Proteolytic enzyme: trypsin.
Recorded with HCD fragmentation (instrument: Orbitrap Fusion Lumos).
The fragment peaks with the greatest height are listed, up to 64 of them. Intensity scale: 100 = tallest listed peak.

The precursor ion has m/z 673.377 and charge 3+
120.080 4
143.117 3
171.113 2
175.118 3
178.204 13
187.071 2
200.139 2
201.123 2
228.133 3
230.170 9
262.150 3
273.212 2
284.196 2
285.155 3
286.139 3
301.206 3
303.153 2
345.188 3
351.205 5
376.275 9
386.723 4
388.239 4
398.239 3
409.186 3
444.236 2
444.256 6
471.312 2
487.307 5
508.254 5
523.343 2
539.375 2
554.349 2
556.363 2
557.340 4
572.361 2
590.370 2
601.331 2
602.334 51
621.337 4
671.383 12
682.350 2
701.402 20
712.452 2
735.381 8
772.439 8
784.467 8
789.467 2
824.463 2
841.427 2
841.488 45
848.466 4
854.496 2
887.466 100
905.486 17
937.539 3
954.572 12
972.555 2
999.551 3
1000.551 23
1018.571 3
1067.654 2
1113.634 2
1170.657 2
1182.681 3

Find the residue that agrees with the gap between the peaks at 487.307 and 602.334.
With a residue mass of 115.027, aspartate (D) matches the gap of 115.027.

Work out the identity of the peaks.
y(1) +R = 175.12, y(2) +S = 262.15, y(3) +M(+15.99) = 409.19, y(4) +V = 508.25, y(5) +L = 621.34, y(6) +N = 735.38, y(7) +L = 848.47, y(8) +G = 905.49, y(9) +I = 1018.57, b(1) +(+229.16)-A = 301.21, b(2) +S = 388.24, b(3) +V = 487.31, b(4) +D = 602.33, b(5) +V = 701.40, b(6) +A = 772.44, b(7) +D = 887.47, b(8) +L = 1000.55, b(9) +I = 1113.63, b(10) +G = 1170.66, y(3)-CH4SO = 345.19, y(4)-CH4SO = 444.26, y(5)-CH4SO = 557.34, y(6)-CH4SO = 671.38, y(7)-CH4SO = 784.47, y(8)-CH4SO = 841.49, y(9)-CH4SO = 954.57, y(10)-CH4SO = 1067.65, y(11)-CH4SO = 1182.68, a(1) = 273.21, a(8) = 972.56, int. VA-CO = 143.12, int. VA = 171.11, int. AD = 187.07, int. LN-CO = 200.14, int. LN = 228.13, int. LIG = 284.20, int. GLN = 285.16, int. DVA = 286.14, int. IGLN = 398.24, whole tag = 230.17

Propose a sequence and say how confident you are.
(+229.16)-ASVDVADLIGLNLVM(+15.99)SR
Estimated probability: 0.99

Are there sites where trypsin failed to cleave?
None were missed.